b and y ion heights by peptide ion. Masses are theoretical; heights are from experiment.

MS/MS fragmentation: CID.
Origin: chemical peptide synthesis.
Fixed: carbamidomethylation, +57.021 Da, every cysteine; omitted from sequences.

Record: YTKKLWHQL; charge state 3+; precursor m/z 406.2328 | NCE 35
132.1019	8	y1
197.1103	7	b3 2+
260.1605	10	y2
261.1577	5	b4 2+
265.1183	14	b2
317.6998	13	b5 2+
348.6950	21	y5 2+
393.2133	7	b3
397.2194	26	y3
412.7425	4	y6 2+
476.7900	43	y7 2+
479.2689	100	b7 2+
521.3082	12	b4
527.3138	64	y8 2+
543.2982	71	b8 2+
583.2987	11	y4
634.3923	1	b5
696.3828	5	y5
824.4777	4	y6
957.5305	1	b7

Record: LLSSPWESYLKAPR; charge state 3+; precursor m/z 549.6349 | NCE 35
227.1754	8	b2
314.2074	2	b3
401.2395	2	b4
417.7452	1	y7 2+
623.8326	13	y10 2+
667.3486	6	y11 2+
684.3715	2	b6
710.8646	100	y12 2+
767.4066	5	y13 2+

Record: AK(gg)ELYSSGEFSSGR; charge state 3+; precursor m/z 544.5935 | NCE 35
175.1190	2	y1
232.1404	11	y2
277.1401	22	y5 2+
314.1823	9	b2
319.1725	38	y3
341.6614	5	y6 2+
360.1898	4	b5 2+
370.1721	10	y7 2+
403.7058	5	b6 2+
406.2045	98	y4
413.6881	18	y8 2+
443.2249	7	b3
447.2218	6	b7 2+
457.2041	25	y9 2+
475.7325	9	b8 2+
553.2729	100	y5
556.3090	13	b4
595.2778	10	y11 2+
613.7880	50	b10 2+
657.3041	26	b11 2+
659.7991	4	y12 2+
682.3155	21	y6
700.8201	9	b12 2+
719.3723	36	b5
729.3308	3	b13 2+
739.3369	24	y7
806.4043	16	b6
826.3690	7	y8
893.4363	11	b7
913.4010	4	y9
950.4578	5	b8
1079.5004	12	b9

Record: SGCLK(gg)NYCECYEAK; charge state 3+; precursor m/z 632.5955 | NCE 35
218.1499	8	y2
305.0914	19	b3
330.6603	1	b5 2+
335.6469	2	y5 2+
347.1925	5	y3
387.6818	1	b6 2+
400.1682	3	y6 2+
418.1755	11	b4
469.2134	12	b7 2+
480.1835	21	y7 2+
510.2558	9	y4
549.2288	7	b8 2+
561.7151	23	y8 2+
613.7501	15	b9 2+
618.7366	29	y9 2+
660.3134	28	b5
670.2865	23	y5
693.7654	3	b10 2+
739.8056	100	y10 2+
774.3563	13	b6
775.2971	7	b11 2+
796.3476	49	y11 2+
799.3291	46	y6
839.8184	6	b12 2+
875.3369	4	b13 2+
876.3629	20	y12 2+
904.8737	9	y13 2+
937.4196	7	b7
959.3597	36	y7
1097.4503	2	b8
1122.4231	4	y8
1236.4659	3	y9

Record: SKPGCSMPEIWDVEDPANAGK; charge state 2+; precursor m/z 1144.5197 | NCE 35
389.2143	2	y4
460.2514	1	y5
530.2391	1	b5
557.3042	79	y6
601.2778	1	y11 2+
617.2712	2	b6
637.2888	1	b11 2+
657.8199	1	y12 2+
672.3311	9	y7
748.3116	10	b7
770.8676	1	y14 2+
801.3737	8	y8
845.3644	2	b8
866.3713	1	b15 2+
879.9038	1	y16 2+
900.4421	23	y9
914.8976	2	b16 2+
950.4162	1	b17 2+
959.9191	2	y17 2+
974.4070	6	b9
988.4299	3	y18 2+
1007.4377	2	b18 2+
1015.4691	16	y10
1036.9563	100	y19 2+
1042.9563	4	b19 2+
1071.4669	6	b20 2+
1087.4911	15	b10
1101.0037	8	y20 2+
1201.5483	19	y11
1273.5704	9	b11
1314.6324	6	y12
1388.5973	21	b12
1443.6750	2	y13
1487.6658	7	b13
1540.7278	36	y14
1616.7084	10	b14
1671.7683	5	y15
1731.7352	65	b15
1758.8003	3	y16

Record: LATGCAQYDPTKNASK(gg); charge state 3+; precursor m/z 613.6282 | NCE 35
185.1284	7	b2
261.1557	23	y1
286.1761	4	b3
343.1976	1	b4
348.1878	10	y2
419.2249	3	y3
430.2352	86	y7 2+
487.7487	11	y8 2+
503.2282	3	b5
533.2678	8	y4
574.2654	3	b6
633.3097	2	y10 2+
653.8085	1	b12 2+
661.3628	5	y5
668.8282	10	y11 2+
702.3239	7	b7
710.8299	2	b13 2+
746.3484	7	b14 2+
748.8436	9	y12 2+
762.4105	5	y6
777.3543	24	y13 2+
789.8645	8	b15 2+
827.8781	100	y14 2+
859.4632	29	y7
863.3967	23	y15 2+
865.3873	2	b8
974.4902	4	y8
980.4142	7	b9
1137.5535	2	y9

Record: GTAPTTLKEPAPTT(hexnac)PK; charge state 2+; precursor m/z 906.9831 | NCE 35
327.1663	1	b4
385.7240	1	b8 2+
428.2140	3	b5
450.2453	4	b9 2+
498.7717	3	b10 2+
529.2617	7	b6
534.2902	1	b11 2+
548.2926	2	y3
582.8166	1	b12 2+
633.3405	2	b13 2+
642.3457	51	b7
642.8559	6	y10 2+
649.3403	2	y4
693.3798	9	y11 2+
746.3931	44	y5
770.4407	32	b8
785.4039	2	b14 2+
792.4300	100	y13 2+
817.4302	6	y6
827.9485	21	y14 2+
833.9304	3	b15 2+
878.4724	2	y15 2+
899.4833	38	b9
914.4829	23	y7
996.5360	8	b10
1043.5255	76	y8
1067.5731	85	b11
1164.6259	1	b12
1171.6205	72	y9
1265.6736	19	b13
1284.7046	15	y10
1385.7522	6	y11
1486.7999	3	y12
1569.8007	29	b14
1583.8527	3	y13

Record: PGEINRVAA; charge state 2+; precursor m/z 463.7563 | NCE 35
155.0815	11	b2
161.0921	4	y2
260.1605	2	y3
265.6559	1	y5 2+
284.1241	22	b3
334.1797	22	b6 2+
383.7140	49	b7 2+
397.2082	21	b4
415.2299	2	y8 2+
416.2616	10	y4
419.2325	100	b8 2+
511.2511	4	b5
530.3045	34	y5
643.3886	21	y6
667.3522	14	b6
766.4206	10	b7
772.4312	16	y7
829.4526	25	y8
837.4577	2	b8

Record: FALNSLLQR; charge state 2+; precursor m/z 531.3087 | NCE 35
175.1190	10	y1
219.1128	50	b2
303.1775	29	y2
332.1969	19	b3
365.7140	1	y6 2+
416.2616	62	y3
422.2560	60	y7 2+
446.2398	18	b4
457.7745	5	y8 2+
616.3777	65	y5
646.3559	15	b6
730.4206	100	y6
759.4399	8	b7
843.5047	92	y7
887.4985	10	b8
914.5418	10	y8

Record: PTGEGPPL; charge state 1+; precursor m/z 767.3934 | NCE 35
229.1547	15	y2
256.1292	2	b3
326.2074	100	y3
383.2289	36	y4
385.1718	33	b4
442.1932	7	b5
512.2715	6	y5
539.2460	18	b6
569.2930	19	y6
636.2988	17	b7
670.3406	12	y7

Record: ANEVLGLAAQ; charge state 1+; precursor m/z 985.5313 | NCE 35
414.1983	4	b4
459.2562	3	y5
527.2824	6	b5
572.3402	6	y6
584.3038	2	b6
671.4086	2	y7
697.3879	33	b7
768.4250	58	b8
839.4622	100	b9